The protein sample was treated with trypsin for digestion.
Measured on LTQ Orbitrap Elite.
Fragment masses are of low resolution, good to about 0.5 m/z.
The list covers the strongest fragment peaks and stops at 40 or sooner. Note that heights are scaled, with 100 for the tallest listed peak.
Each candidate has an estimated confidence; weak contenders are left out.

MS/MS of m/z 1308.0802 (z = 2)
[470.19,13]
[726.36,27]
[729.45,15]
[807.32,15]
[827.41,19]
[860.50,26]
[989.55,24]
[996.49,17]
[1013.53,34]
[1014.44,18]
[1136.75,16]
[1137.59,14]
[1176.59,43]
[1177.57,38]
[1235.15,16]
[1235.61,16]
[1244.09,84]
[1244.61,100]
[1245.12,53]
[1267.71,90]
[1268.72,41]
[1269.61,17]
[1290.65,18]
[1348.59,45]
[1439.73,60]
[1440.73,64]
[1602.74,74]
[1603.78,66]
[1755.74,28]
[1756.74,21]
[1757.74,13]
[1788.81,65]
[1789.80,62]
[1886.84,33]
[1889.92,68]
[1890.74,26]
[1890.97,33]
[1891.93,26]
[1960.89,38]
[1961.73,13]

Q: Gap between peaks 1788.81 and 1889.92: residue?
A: Delta = 101.11; match: threonine (T) (residue mass 101.05).

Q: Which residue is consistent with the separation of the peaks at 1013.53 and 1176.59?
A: The gap comes to 163.06. The residue that fits is tyrosine (Y), residue mass 163.06.

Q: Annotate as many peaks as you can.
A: 729.45 [y7+] | 860.50 [y8+] | 989.55 [y9+] | 1136.75 [y10+] | 1267.71 [y11+] | 1439.73 [y13+] | 1602.74 [y14+] | 1788.81 [y16+] | 1889.92 [y17+] | 1960.89 [y18+] | 1244.09 [y23++] | 470.19 [b5+] | 726.36 [b8+] | 827.41 [b9+] | 1013.53 [b11+] | 1176.59 [b12+] | 1348.59 [b14+] | 1755.74 [b17+] | 1886.84 [b18+] | 996.49 [b11-NH3+] | 1235.15 [b24++ or y23-H2O++] | 1014.44 [b11+ isotope] | 1137.59 [y10+ isotope] | 1177.57 [b12+ isotope] | 1268.72 [y11+ isotope] | 1440.73 [y13+ isotope] | 1603.78 [y14+ isotope] | 1756.74 [b17+ isotope] | 1789.80 [y16+ isotope] | 1890.74 [y17+ isotope] | 1961.73 [y18+ isotope]

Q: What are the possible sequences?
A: AGHGFNAATGEYGDMFEMGVIDPTK
Estimated probability: 0.99

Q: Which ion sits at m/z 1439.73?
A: The peak at m/z 1439.73 is y13+: the last 13 residues (GDMFEMGVIDPTK), charge 1+.

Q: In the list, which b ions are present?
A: b5, b8, b9, b11, b12, b14, b17 and b18.

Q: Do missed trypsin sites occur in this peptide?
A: It has none.

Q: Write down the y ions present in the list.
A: y7, y8, y9, y10, y11, y13, y14, y16, y17, y18 and y23.